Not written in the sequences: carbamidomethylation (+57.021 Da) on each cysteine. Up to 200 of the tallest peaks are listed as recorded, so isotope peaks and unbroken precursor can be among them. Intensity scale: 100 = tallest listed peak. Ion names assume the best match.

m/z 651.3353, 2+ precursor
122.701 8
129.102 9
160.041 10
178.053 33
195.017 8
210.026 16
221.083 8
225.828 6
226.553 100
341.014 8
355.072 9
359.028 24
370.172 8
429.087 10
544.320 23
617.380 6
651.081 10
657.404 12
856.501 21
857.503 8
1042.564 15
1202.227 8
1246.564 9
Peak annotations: 544.320 (y5), 657.404 (y6 +I), 856.501 (y8 +AQ), 1042.564 (y10 +GE), 857.503 (y8 13C)
Sequences that fit: {"GAMGEAQIGLQAR": "highly likely"}
Mods: none
Chemical formula: C53H92N18O18S
Precursor mass error: +0.2 ppm
Share of listed intensity explained: 22%
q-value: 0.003
Specificity: one end was not made by the enzyme
Residues whose order the peaks leave open: G1-M3, G4-E5, A6-Q7, G9-R13

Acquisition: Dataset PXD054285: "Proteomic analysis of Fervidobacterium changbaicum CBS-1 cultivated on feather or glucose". Species of origin: Fervidobacterium changbaicum. Sample conditions: strain: CBS-1; genome: CP026721. Protein digestion was performed with trypsin. Instrument of acquisition: Orbitrap Exploris 480.